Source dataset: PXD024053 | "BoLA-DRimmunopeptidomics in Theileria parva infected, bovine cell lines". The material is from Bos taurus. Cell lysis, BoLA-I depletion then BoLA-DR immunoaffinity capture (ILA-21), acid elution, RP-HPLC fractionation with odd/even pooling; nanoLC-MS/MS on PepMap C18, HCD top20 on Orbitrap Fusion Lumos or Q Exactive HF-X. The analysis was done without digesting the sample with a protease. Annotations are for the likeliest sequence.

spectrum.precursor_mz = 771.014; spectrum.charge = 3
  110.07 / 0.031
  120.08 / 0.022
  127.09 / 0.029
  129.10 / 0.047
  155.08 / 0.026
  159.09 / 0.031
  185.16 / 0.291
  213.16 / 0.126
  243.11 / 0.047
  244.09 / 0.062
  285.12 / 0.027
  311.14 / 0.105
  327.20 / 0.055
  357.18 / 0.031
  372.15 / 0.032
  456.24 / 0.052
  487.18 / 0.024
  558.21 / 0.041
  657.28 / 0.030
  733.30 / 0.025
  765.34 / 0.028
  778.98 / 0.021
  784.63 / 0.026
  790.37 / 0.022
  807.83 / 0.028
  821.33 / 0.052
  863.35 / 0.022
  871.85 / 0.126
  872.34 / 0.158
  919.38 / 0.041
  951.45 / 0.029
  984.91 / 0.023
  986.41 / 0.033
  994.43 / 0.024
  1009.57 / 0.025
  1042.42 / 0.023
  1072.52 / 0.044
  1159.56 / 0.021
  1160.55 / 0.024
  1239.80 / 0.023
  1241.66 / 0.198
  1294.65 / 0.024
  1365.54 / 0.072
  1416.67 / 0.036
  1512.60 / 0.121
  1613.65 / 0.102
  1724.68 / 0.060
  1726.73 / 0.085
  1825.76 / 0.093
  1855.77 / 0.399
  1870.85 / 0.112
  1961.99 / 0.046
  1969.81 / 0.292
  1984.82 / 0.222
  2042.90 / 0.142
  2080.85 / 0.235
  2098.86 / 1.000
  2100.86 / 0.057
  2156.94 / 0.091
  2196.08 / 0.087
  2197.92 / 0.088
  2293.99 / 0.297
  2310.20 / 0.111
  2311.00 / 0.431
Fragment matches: y2 285.12, y10 1072.52, y11 1159.56, y13 1416.67, y14²⁺ 790.37, y17 1870.85, y19 2042.90, y20 2156.94, b2 155.08, a2 127.09, prec-NH3³⁺ 765.34, imm H 110.07, imm F 120.08, imm W 159.09, y11 13C 1160.55
Assignment: GPNGDGSFYAWSSLTVKSGDEH
P(correct): 0.90
Modified residues: none
Share of listed intensity explained: 11%
Cleavages seen: 8 of 21
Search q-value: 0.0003
Source protein: IgG receptor FcRn large subunit p51 (FCGRT, F6R592)